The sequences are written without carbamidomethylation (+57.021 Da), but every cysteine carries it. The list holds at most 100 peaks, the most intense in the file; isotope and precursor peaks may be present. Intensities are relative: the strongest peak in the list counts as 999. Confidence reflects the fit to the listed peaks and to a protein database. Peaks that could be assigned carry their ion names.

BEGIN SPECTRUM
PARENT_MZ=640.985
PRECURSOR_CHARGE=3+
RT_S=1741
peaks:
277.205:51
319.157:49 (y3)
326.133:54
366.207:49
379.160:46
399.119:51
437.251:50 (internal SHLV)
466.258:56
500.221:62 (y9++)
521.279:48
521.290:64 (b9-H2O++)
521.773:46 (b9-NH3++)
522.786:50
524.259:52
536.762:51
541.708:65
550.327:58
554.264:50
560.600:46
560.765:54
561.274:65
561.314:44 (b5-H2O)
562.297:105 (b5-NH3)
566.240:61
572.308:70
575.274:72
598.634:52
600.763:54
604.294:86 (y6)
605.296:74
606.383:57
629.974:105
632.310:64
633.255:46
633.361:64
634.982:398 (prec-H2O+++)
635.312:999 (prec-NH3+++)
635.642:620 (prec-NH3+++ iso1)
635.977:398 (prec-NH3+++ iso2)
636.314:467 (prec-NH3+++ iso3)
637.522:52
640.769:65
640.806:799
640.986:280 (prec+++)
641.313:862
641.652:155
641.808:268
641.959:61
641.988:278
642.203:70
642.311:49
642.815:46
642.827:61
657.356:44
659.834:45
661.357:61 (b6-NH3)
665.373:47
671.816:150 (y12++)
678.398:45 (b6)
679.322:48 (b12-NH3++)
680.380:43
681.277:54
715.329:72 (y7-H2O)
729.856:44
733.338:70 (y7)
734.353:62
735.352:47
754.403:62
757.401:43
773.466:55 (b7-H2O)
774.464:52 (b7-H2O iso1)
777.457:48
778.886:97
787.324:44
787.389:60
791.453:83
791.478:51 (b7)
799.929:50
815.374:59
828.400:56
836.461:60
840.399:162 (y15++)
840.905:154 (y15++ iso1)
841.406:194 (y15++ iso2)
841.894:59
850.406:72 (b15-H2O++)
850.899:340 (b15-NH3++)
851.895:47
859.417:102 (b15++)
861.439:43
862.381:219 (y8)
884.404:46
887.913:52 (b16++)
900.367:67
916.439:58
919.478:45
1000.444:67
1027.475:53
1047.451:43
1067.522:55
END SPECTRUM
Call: QISHLVIMHEEGEVDGK
Assignment confidence: near certain
Molecular formula: C82H133N23O28S
Monoisotopic mass: 1919.9411 Da
Matched intensity: 48%
Bond coverage: 11 of 16
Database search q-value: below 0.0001
Protein: Vinculin (VCL, P18206)
Position in protein: 19-35
Species: Homo sapiens
Termini: one end was not made by the enzyme
Residues whose order the peaks leave open: Q1-I2, S3-L5, G12-V14

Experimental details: The biological source of the sample is Homo sapiens. Recorded for this sample: material: esophagogastric junction tissue. The protein sample was treated with trypsin for digestion. Instrument | autoflex.